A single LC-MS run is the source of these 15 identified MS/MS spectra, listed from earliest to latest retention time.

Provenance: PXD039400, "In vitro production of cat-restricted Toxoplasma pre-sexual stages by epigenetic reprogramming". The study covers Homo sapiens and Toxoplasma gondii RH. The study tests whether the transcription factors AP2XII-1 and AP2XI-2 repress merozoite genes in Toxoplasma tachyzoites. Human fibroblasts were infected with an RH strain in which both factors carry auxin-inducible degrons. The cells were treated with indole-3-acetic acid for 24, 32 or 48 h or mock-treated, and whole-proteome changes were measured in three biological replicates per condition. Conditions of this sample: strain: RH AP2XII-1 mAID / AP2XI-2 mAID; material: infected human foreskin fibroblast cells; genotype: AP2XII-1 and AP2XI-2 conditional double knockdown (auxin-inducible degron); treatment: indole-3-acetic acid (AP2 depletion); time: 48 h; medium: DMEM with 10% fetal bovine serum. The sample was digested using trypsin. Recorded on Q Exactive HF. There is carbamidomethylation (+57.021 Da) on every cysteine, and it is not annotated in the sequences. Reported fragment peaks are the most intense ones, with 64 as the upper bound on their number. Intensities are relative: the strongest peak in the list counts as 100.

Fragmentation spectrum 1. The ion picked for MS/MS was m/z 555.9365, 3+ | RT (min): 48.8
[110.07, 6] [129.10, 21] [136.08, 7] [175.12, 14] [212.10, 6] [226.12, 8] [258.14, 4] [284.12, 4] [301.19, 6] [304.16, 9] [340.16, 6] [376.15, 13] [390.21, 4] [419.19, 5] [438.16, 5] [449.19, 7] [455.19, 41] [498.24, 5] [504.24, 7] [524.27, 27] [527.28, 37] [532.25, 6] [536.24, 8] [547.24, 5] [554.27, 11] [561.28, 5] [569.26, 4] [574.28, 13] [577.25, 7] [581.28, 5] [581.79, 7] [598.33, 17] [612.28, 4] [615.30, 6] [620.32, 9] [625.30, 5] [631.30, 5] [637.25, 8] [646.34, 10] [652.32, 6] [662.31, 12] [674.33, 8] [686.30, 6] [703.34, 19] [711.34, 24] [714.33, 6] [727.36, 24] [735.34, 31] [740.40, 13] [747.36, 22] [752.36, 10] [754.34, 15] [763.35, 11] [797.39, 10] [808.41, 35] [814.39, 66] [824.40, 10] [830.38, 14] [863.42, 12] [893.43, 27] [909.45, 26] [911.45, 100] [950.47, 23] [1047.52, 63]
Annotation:
ion	m/z
y1 +R	175.12
y5	620.32
y6 +D	735.34
y8 +SK	950.47
y9 +P	1047.52
y9 2+	524.27
y10 2+ +D	581.79
b4	504.24
y12-NH3 2+	703.34
b2-H2O	226.12
internal PYD	376.15
immonium Y	136.08
Peptide call: DKPYDPSKDSVMQR
Chance of being right: 90%
Elemental formula: C70H112N20O25S
Calculated mass: 1664.7828 Da
Error: +2.9 ppm
Matched intensity: 24%
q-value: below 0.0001

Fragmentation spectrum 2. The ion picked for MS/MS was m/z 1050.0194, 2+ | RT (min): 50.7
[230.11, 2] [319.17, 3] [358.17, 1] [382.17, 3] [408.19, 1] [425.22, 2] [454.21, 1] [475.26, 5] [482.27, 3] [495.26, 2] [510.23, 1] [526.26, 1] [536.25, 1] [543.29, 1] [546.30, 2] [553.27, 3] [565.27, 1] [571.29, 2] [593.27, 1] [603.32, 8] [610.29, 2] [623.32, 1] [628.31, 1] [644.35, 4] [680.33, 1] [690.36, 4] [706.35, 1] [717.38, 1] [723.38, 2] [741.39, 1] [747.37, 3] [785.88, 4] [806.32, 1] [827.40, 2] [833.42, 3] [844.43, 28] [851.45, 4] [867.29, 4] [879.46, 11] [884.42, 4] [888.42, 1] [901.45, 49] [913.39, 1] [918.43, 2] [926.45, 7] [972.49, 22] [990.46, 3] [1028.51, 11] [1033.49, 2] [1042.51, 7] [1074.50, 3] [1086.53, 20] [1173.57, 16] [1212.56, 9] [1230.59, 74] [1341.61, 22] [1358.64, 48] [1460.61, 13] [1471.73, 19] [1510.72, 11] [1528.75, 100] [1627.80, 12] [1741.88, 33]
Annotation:
ion	m/z
y3 +GSR	319.17
y5 +GV	475.26
y6 +A	546.30
y7 +G	603.32
y8 +S	690.36
y9 +G	747.37
y10 +P	844.43
y11 +G	901.45
y12 +A	972.49
y13 +N	1086.53
y14 +S	1173.57
y15 +G	1230.59
y16 +Q	1358.64
y17 +L	1471.73
y18 +G	1528.75
y19 +V	1627.80
y21 +GG	1741.88
b2 +TQ	230.11
b3 +Q	358.17
b6 +GGV	571.29
b7 +G	628.31
b8 +L	741.39
y10-NH3	827.40
y11-NH3	884.42
y15-H2O	1212.56
y16-NH3	1341.61
b5-H2O	454.21
b6-H2O	553.27
b7-H2O	610.29
b8-H2O	723.38
b9-H2O	851.45
a6	543.29
Peptide call: TQQGGVGLQGSNAGPGSGAGVGSR
Chance of being right: 99%
Elemental formula: C83H139N31O33
Calculated mass: 2098.0152 Da
Error: +4.3 ppm
Matched intensity: 82%
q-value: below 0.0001
Protein's organism: Toxoplasma gondii

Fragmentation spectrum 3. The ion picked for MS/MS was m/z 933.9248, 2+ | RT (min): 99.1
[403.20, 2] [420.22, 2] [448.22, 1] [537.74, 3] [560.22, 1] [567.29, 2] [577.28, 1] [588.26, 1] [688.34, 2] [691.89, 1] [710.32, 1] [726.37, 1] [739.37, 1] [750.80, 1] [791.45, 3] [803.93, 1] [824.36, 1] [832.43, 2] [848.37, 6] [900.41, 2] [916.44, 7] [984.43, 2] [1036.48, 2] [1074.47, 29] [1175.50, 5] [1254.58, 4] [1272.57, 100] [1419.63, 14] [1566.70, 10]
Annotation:
ion	m/z
y8	688.34
y9 +C	848.37
y11 +PE	1074.47
y11 2+	537.74
y12 +T	1175.50
y12 2+	588.26
y13 +P	1272.57
y14 +F	1419.63
y14 2+	710.32
y15 +F	1566.70
b5	448.22
b6-H2O	577.28
a5	420.22
Peptide call: GSGVFFPTPECSGGSGAPR
Chance of being right: 90%
Elemental formula: C80H119N23O27S
Calculated mass: 1865.8366 Da
Error: -0.9 ppm
Matched intensity: 84%
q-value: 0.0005
Protein's organism: Toxoplasma gondii

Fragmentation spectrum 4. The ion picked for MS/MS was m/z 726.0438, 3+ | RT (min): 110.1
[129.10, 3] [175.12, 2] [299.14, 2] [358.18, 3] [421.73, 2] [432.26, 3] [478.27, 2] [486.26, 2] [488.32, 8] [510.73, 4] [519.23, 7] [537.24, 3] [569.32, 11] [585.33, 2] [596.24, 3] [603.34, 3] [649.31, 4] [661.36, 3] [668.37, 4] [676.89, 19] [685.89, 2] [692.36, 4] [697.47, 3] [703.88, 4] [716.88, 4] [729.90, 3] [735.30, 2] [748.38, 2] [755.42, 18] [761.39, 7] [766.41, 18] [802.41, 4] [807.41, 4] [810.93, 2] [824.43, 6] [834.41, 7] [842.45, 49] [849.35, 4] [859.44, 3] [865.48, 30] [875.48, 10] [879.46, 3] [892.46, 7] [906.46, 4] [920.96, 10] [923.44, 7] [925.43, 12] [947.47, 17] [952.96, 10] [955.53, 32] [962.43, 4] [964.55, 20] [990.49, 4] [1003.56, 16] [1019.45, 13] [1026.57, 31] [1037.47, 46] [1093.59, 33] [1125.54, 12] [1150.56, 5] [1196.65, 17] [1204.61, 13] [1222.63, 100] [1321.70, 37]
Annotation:
ion	m/z
y1 +R	175.12
y4 +SAV	432.26
y5 +H	569.32
y7 +SV	755.42
y8 +S	842.45
y8 2+	421.73
y9 +L	955.53
y9 2+	478.27
y10 +A	1026.57
y12 +GL	1196.65
b6	537.24
b11	1037.47
b11 2+	519.23
b12 +L	1150.56
y8-H2O	824.43
b8-H2O	735.30
b9-H2O	849.35
b10-H2O	962.43
b11-H2O	1019.45
b11-NH3 2+	510.73
Peptide call: EAAGHASENLGLALSSVHSAVR
Chance of being right: 90%
Elemental formula: C91H150N30O32
Calculated mass: 2175.1032 Da
Error: +2.9 ppm
Matched intensity: 36%
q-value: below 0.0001
Apparently also in the isolation window: KVEEVVYDLSIR [z=2] - b4 486.26, y4 488.32, b5 585.33, y5 603.34, y6 766.41, y7 865.48, y8 964.55, y9 1093.59, y10 1222.63, y11 1321.70

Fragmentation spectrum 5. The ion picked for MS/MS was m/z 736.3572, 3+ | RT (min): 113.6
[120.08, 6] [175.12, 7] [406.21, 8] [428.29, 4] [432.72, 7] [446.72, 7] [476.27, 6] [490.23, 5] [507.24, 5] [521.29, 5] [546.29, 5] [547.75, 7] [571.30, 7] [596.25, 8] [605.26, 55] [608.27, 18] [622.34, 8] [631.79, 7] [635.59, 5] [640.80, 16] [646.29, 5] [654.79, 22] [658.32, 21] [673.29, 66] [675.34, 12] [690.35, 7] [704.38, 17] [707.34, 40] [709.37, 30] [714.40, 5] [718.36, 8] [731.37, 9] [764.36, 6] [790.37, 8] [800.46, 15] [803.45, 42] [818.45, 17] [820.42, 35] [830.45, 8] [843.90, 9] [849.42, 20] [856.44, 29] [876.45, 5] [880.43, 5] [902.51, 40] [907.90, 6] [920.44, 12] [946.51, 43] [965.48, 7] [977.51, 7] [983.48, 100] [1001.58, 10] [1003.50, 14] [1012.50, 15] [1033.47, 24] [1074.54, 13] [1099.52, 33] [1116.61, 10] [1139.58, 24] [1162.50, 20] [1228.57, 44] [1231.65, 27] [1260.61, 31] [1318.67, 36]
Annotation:
ion	m/z
y1 +R	175.12
y4 +EEI	546.29
y5 +E	675.34
y6 +D	790.37
y8 +EN	1033.47
y9 +E	1162.50
b7	818.45
b8 +Q	946.51
b12 2+	709.37
y5-NH3	658.32
Peptide call: EIHPLLDQVEENDEEEIR
Chance of being right: 90%
Elemental formula: C93H147N25O37
Calculated mass: 2206.0390 Da
Error: +4.9 ppm
Matched intensity: 16%
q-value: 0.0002

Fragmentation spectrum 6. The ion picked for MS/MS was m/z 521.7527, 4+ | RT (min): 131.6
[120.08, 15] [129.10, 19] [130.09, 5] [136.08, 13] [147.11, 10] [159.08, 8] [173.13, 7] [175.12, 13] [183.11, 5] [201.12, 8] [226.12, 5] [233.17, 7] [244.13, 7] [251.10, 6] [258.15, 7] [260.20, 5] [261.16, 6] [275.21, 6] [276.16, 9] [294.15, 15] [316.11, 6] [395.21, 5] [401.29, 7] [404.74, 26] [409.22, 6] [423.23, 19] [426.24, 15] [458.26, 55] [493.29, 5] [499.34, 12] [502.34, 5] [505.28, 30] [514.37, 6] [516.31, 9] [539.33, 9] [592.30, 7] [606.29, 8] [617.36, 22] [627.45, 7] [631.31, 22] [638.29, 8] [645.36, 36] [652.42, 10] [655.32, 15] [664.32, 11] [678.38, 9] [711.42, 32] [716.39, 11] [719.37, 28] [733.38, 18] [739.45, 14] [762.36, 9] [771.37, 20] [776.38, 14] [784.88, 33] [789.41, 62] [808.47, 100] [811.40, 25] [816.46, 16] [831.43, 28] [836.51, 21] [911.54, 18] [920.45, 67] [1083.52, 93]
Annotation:
ion	m/z
y1 +K	147.11
y2 +K	275.21
y4 +NI	502.34
y5 +D	617.36
y7 +GD	789.41
y7 2+	395.21
y8 +M	920.45
y9 +Y	1083.52
y13 2+	784.88
y1-H2O	129.10
y1-NH3	130.09
y13-NH3 2+	776.38
y14-H2O 2+	811.40
internal DAE	316.11
immonium Y	136.08
Peptide call: ESLDAELDKYMGDDNIKK
Chance of being right: 90%
Elemental formula: C88H142N22O34S
Calculated mass: 2082.9780 Da
Error: +1.8 ppm
Matched intensity: 33%
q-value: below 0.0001
Protein's organism: Toxoplasma gondii

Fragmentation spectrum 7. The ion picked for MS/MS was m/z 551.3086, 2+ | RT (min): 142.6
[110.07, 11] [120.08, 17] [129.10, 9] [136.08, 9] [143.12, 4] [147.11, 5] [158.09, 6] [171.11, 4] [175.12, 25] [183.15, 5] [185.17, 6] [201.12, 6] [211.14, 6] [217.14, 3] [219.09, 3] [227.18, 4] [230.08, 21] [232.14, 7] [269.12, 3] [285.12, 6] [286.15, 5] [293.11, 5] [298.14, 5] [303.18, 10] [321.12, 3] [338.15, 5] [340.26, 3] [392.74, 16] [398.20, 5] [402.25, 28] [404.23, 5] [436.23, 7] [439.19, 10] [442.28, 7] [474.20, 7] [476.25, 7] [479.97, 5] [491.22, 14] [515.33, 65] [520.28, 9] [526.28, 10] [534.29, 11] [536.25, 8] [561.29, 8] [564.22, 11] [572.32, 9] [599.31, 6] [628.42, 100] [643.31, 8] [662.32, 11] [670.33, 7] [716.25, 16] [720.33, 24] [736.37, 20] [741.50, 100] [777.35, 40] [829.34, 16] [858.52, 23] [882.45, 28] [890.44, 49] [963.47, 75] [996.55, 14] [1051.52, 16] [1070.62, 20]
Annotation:
ion	m/z
y1 +R	175.12
y2 +G	232.14
y3 +A	303.18
y4 +V	402.25
y5 +L	515.33
y6 +I	628.42
y7 +L	741.50
b3 +DGG	230.08
b5 +ML	474.20
y1-NH3	158.09
y3-NH3	286.15
internal LIL	340.26
Peptide call: DGGMLILVAGR
Chance of being right: 99%
Elemental formula: C47H84N14O14S
Calculated mass: 1100.6012 Da
Error: +1.3 ppm
Matched intensity: 37%
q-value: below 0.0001
Protein's organism: Toxoplasma gondii

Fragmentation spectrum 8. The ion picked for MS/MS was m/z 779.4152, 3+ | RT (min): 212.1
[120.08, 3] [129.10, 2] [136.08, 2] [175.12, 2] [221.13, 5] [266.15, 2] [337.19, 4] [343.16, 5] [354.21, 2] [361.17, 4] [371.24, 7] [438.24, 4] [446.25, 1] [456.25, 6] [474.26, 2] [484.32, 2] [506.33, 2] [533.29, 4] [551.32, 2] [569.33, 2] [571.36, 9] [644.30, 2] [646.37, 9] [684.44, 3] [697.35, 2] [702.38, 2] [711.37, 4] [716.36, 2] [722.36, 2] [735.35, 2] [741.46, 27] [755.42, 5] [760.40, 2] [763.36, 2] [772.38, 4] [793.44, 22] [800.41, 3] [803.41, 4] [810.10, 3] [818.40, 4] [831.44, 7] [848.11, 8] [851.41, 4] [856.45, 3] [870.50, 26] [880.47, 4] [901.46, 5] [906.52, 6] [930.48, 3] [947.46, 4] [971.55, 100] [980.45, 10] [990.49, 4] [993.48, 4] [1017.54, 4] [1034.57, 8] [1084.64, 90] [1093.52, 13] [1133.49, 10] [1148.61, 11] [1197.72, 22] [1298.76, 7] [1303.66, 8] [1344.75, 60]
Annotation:
ion	m/z
y1 +R	175.12
y4 +FNP	533.29
y5 +I	646.37
y6 +F	793.44
y7 +I	906.52
y9 +GA	1034.57
y10 +N	1148.61
y12 +PV	1344.75
b7	763.36
y9-NH3	1017.54
b6-H2O	644.30
a2	221.13
immonium F	120.08
Peptide call: TFEGNLTTKPVNGAIFIFNPR
Chance of being right: 90%
Elemental formula: C108H166N28O30
Calculated mass: 2335.2325 Da
Error: -3.7 ppm
Matched intensity: 23%
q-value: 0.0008
Protein's organism: Toxoplasma gondii
Apparently also in the isolation window: STATLLTEGLSLPVR [z=2] - b4 361.17, y3 371.24, b5 474.26, y4 484.32, y5 571.36, y6 684.44, y7 741.46, y8 870.50, y9 971.55, y10 1084.64, y11 1197.72, y12 1298.76

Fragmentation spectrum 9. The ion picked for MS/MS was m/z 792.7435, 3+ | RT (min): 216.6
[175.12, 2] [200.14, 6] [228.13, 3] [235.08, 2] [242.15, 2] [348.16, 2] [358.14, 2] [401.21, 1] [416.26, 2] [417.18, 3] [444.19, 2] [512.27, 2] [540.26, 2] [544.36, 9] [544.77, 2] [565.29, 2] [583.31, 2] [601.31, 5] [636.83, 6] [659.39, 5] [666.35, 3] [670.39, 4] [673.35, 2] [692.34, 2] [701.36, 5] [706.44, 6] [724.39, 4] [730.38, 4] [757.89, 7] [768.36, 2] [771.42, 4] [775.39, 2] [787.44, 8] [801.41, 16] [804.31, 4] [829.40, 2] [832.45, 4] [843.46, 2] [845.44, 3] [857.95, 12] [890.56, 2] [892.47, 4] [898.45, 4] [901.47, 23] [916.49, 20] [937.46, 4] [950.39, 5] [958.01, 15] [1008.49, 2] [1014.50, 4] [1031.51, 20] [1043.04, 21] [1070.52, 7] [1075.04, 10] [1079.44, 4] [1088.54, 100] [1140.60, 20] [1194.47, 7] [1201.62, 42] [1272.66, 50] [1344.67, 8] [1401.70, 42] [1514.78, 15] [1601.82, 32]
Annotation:
ion	m/z
y1 +R	175.12
y3 +LQ	416.26
y4 +K	544.36
y5 +D	659.39
y6 +Q	787.44
y7 +E	916.49
y8 +D	1031.51
y9 +G	1088.54
y9 2+	544.77
y10 +L	1201.62
y10 2+	601.31
y11 +A	1272.66
y11 2+	636.83
y12 +E	1401.70
y12 2+	701.36
y13 +L	1514.78
y13 2+	757.89
y14 +S	1601.82
y14 2+	801.41
y15 2+ +L	857.95
y16 2+ +S	901.47
y17 2+ +L	958.01
y19 2+ +SM[Oxidation]	1075.04
b2 +NL	228.13
y8-NH3	1014.50
y9-H2O	1070.52
y12-H2O 2+	692.34
y16-H2O 2+	892.47
y19-CH4SO 2+	1043.04
b4-H2O	444.19
a2	200.14
internal SM[Oxidation]	235.08
internal LQ	242.15
internal LSM[Oxidation]	348.16
internal SLEA	401.21
Peptide call: NLSM[Oxidation]LSLSLEALGDEQDKLQR
Chance of being right: 99%
Elemental formula: C99H170N28O37S
Calculated mass: 2375.2002 Da
Error: +3.5 ppm
Matched intensity: 82%
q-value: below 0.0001

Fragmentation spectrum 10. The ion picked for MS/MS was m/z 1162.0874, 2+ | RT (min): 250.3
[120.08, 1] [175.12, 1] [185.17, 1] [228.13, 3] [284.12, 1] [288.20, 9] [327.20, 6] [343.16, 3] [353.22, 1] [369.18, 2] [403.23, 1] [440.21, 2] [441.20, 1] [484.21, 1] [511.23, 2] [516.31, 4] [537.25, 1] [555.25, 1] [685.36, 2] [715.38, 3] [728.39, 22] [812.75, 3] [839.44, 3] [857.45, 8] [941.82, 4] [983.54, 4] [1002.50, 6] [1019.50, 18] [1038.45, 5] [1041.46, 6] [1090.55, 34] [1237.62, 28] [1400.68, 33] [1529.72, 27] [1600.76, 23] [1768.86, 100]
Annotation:
ion	m/z
y1 +R	175.12
y2 +I	288.20
y3 +D	403.23
y4 +I	516.31
y6 +PD	728.39
y8 +YQ	1019.50
y9 +A	1090.55
y10 +F	1237.62
y11 +Y	1400.68
y12 +E	1529.72
y13 +A	1600.76
y15 +PA	1768.86
b3 +LVN	327.20
y8-NH3	1002.50
a2	185.17
internal NL	228.13
internal DPA	284.12
internal NLD	343.16
internal PAAE	369.18
internal PDID	441.20
immonium F	120.08
Peptide call: LVNLDPAAEYFAYQPDIDIR
Chance of being right: 99%
Elemental formula: C107H159N25O33
Calculated mass: 2322.1532 Da
Error: +3.0 ppm
Matched intensity: 87%
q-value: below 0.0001
Protein's organism: Toxoplasma gondii

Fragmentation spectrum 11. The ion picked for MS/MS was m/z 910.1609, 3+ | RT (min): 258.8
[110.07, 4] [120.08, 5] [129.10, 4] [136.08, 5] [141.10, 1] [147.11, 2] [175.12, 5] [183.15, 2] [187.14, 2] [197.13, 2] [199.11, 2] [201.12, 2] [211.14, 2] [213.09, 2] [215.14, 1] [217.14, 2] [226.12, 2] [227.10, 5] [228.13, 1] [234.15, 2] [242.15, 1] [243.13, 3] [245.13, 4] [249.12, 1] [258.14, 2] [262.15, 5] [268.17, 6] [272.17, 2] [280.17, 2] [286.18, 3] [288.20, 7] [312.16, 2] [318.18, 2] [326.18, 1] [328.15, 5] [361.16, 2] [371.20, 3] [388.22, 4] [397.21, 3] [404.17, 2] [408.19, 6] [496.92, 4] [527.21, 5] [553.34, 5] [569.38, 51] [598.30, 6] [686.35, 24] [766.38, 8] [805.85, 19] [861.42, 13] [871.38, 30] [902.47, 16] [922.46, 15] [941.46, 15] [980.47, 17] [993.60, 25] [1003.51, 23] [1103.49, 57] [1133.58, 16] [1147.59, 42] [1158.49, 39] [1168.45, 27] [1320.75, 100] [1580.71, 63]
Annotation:
ion	m/z
y1 +K	147.11
y2 +S	234.15
y3 +H	371.20
y9	993.60
y12 +PET	1320.75
b8	902.47
y1-H2O	129.10
b3-NH3	328.15
internal YPF	408.19
immonium H	110.07
immonium F	120.08
immonium Y	136.08
Peptide call: TKDSPLPYPFYVPETPSLLIVHSK
Chance of being right: 90%
Elemental formula: C130H198N28O36
Calculated mass: 2727.4524 Da
Error: +3.1 ppm
Matched intensity: 24%
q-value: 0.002
Protein's organism: Toxoplasma gondii

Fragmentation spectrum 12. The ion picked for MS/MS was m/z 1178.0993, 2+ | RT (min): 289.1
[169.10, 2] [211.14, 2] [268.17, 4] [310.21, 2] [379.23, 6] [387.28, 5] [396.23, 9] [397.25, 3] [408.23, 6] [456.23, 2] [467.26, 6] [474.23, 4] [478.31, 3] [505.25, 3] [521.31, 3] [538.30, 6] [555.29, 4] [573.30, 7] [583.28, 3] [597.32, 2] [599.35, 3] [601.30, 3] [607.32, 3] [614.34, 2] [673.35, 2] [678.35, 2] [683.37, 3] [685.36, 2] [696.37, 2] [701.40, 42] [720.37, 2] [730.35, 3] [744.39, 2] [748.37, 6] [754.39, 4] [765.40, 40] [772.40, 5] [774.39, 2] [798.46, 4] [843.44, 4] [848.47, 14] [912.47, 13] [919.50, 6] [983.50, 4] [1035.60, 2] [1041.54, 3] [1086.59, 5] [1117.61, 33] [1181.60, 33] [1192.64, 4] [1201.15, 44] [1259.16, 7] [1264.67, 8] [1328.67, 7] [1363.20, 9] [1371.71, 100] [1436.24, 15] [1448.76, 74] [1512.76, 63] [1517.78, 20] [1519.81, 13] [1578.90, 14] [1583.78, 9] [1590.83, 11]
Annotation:
ion	m/z
y4	408.23
y5 +I	521.31
y7 +PM[Oxidation]	765.40
y8 +F	912.47
y9 +A	983.50
y11 +PT	1181.60
y12 +F	1328.67
y14 +PS	1512.76
y15 +A	1583.78
b5	474.23
b6 +V	573.30
b8 +QA	772.40
b9 +A	843.44
y7-CH4SO	701.40
y7-NH3	748.37
y8-CH4SO	848.47
y9-CH4SO	919.50
y11-CH4SO	1117.61
y12-CH4SO	1264.67
y14-CH4SO	1448.76
y16-CH4SO	1590.83
b5-H2O	456.23
b6-H2O	555.29
b8-H2O	754.39
internal PAV	268.17
internal PAVQ	396.23
internal PAVQA	467.26
internal FPM[Oxidation]I	505.25
internal PAVQAA	538.30
internal PSFPTA	601.30
Peptide call: SAFPAVQAAPSFPTAFPM[Oxidation]IFGGK
Chance of being right: 99%
Elemental formula: C112H163N25O29S
Calculated mass: 2354.1769 Da
Error: +3.0 ppm
Matched intensity: 59%
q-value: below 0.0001

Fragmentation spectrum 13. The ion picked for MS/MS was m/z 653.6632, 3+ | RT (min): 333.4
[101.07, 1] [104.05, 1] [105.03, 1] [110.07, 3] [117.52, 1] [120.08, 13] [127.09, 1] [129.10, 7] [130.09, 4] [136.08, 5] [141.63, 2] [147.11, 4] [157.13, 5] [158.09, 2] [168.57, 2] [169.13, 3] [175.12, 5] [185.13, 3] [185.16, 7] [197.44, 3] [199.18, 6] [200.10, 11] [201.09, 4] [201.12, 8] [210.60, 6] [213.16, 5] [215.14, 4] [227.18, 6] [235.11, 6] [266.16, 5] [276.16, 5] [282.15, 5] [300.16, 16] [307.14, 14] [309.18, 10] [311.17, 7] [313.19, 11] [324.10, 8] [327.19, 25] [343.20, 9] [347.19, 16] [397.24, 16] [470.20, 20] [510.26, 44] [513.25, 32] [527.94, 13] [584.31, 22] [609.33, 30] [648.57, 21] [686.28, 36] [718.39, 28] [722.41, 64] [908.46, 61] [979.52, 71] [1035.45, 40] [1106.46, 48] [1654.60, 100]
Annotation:
ion	m/z
y1 +K	147.11
y2 +C	307.14
y3 +Y	470.20
y5 +SE	686.28
y8 +AMF	1035.45
y9 +A	1106.46
b2 +AQ	200.10
b3 +I	313.19
y1-H2O	129.10
y1-NH3	130.09
b7-H2O	722.41
immonium Q	101.07
immonium M	104.05
immonium F	120.08
immonium Y	136.08
Peptide call: AQIVLNTLAAMFSEYCK
Chance of being right: 99%
Elemental formula: C87H139N21O26S2
Calculated mass: 1957.9642 Da
Error: +1.8 ppm
Matched intensity: 31%
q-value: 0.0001
Protein's organism: Toxoplasma gondii

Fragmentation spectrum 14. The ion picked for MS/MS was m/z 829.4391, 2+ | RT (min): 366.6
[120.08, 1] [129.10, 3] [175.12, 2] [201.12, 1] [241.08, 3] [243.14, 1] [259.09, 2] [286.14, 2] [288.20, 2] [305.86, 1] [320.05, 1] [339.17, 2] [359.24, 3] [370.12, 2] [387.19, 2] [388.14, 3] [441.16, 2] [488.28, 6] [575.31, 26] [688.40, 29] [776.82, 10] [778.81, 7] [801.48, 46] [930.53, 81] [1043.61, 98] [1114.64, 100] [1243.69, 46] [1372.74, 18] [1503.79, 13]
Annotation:
ion	m/z
y1 +R	175.12
y2 +L	288.20
y3 +A	359.24
y4 +E	488.28
y5 +S	575.31
y6 +L	688.40
y7 +L	801.48
y8 +E	930.53
y9 +L	1043.61
y10 +A	1114.64
y11 +E	1243.69
y12 +E	1372.74
b3 +GVE	286.14
a2	129.10
internal LS	201.12
internal EE-H2O	241.08
internal LE	243.14
internal EE	259.09
internal EEE-H2O	370.12
internal EEE	388.14
Peptide call: GVEEEALELLSEALR
Chance of being right: 99%
Elemental formula: C71H120N18O27
Calculated mass: 1656.8570 Da
Error: +4.0 ppm
Matched intensity: 92%
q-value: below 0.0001

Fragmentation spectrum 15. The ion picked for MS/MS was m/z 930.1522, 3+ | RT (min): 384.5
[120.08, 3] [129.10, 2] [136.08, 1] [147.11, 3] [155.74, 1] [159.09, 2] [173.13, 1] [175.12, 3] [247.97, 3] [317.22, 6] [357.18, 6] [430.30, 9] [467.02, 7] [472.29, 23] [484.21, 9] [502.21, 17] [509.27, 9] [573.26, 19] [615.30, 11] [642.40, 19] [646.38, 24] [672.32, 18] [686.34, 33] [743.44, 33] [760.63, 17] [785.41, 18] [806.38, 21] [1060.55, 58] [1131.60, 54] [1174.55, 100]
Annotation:
ion	m/z
y1 +R	175.12
y4 +PVT	472.29
y6 +GI	642.40
y7 +T	743.44
y9 +MW	1060.55
y10 +A	1131.60
b10	1174.55
immonium W	159.09
Peptide call: MLRDEVTVDDIATVVAMWTGIPVTR
Chance of being right: 90%
Elemental formula: C122H202N32O38S2
Calculated mass: 2787.4299 Da
Error: +1.7 ppm
Matched intensity: 55%
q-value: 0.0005